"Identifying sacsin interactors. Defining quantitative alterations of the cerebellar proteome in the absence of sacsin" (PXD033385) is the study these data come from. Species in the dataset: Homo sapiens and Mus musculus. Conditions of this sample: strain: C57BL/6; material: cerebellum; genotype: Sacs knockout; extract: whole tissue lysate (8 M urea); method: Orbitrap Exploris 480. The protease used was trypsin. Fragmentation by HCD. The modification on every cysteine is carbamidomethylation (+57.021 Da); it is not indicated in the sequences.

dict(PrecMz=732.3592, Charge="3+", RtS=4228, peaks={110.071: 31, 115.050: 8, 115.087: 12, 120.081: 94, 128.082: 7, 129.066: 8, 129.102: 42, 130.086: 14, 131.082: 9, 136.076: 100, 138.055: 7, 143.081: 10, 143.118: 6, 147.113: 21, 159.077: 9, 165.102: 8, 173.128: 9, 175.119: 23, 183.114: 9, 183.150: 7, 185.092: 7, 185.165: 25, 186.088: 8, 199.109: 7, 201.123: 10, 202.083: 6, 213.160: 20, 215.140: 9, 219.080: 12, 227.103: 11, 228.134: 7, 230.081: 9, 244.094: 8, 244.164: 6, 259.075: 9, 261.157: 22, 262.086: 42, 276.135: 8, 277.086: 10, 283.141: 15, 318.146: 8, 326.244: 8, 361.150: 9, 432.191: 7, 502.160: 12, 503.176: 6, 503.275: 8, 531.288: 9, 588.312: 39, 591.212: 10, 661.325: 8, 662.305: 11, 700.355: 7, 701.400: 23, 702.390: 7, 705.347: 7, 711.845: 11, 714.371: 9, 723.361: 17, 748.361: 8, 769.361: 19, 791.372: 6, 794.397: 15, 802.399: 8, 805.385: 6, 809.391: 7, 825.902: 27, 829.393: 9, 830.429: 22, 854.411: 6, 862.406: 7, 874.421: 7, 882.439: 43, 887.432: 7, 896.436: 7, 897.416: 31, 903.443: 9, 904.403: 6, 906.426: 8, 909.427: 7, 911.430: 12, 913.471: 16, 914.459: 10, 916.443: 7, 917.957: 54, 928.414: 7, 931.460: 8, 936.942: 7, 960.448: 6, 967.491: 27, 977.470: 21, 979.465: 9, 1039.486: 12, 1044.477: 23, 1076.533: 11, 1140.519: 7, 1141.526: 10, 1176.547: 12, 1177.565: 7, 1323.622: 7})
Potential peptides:
* [+43.0058]-AM[+15.9949]VALIDVFHQYSGREGDK, 0.85
Matched intensity: 45%
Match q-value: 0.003
Residues the ladder does not order: G14-R15, E16-D18
Explained peaks:
mz,ion
110.071,imm H
115.050,b1
120.081,imm F
129.102,y1-18
130.086,y1-17
136.076,imm Y
147.113,y1
262.086,b2
318.146,internal-M[+15.9949]VA
361.150,b3
432.191,b4
661.325,y6
662.305,y11^2
711.845,y12^2
748.361,y7
769.361,y13^2
825.902,y14^2
874.421,b15^2
882.439,y15^2
909.427,y16-17^2
911.430,y8
917.957,y16^2
967.491,y17^2
1039.486,y9
1176.547,y10
1323.622,y11